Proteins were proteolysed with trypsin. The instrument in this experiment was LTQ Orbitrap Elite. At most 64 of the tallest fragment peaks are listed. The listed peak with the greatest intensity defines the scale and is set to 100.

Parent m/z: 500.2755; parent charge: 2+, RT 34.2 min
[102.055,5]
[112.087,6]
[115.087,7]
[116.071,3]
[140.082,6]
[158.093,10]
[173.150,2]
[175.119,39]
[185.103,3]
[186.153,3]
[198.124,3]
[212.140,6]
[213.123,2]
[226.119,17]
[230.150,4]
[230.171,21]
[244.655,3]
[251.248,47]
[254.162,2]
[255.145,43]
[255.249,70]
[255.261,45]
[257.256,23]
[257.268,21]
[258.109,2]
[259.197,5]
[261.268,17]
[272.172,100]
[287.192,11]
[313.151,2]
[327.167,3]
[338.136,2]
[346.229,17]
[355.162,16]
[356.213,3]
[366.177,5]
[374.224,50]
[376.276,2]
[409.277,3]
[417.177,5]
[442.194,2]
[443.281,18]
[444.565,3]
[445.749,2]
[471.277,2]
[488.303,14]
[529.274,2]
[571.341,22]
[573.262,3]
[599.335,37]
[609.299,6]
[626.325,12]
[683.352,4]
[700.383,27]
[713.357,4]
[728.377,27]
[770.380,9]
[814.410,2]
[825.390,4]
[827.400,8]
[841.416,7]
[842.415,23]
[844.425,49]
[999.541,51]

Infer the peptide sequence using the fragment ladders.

At charge 2+, a precursor m/z of 500.2755 gives a neutral mass of 998.536 Da.

y ions read from the C-terminal end; the starting point is water plus a proton (19.018):
y1 175.119: +156.101 = R
y2 272.172: +97.053 = P
y4 529.274: +257.102 = a gap that fits A + W, or C(+57.02) + P, or E + Q (order open)
y5 626.325: +97.051 = P
y6 713.357: +87.032 = S
From the final y ion to the whole peptide (MH+): 286.19 = G with the terminal +229.16

Take a proton (1.007) as the start and read the b series from the N-terminus:
b1 287.192: +286.185 = G with the terminal +229.16
b2 374.224: +87.032 = S
b3 471.277: +97.053 = P
b4 599.335: +128.058 = Q
b5 728.377: +129.042 = E
End of the b ladder to MH+ - H2O: 253.16 = a gap that fits P + R (order open)

So the match is [TMT6plex]-GSPQEPR, and its mass works out to 998.535 Da.

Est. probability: 99%
Ion assignments:
- 102.055: Imm-E
- 112.087: Imm-R-NH3
- 158.093: y1-NH3
- 175.119: y1
- 230.171: cleaved tag
- 254.162: y2-H2O
- 255.145: y2-NH3
- 259.197: a1
- 272.172: y2
- 287.192: b1
- 313.151: internal-SPQ
- 346.229: a2
- 355.162: internal-PQE
- 356.213: b2-H2O
- 374.224: b2
- 442.194: internal-SPQE
- 443.281: a3
- 471.277: b3
- 529.274: y4
- 571.341: a4
- 599.335: b4
- 609.299: y5-NH3
- 626.325: y5
- 700.383: a5
- 713.357: y6
- 728.377: b5
- 999.541: parent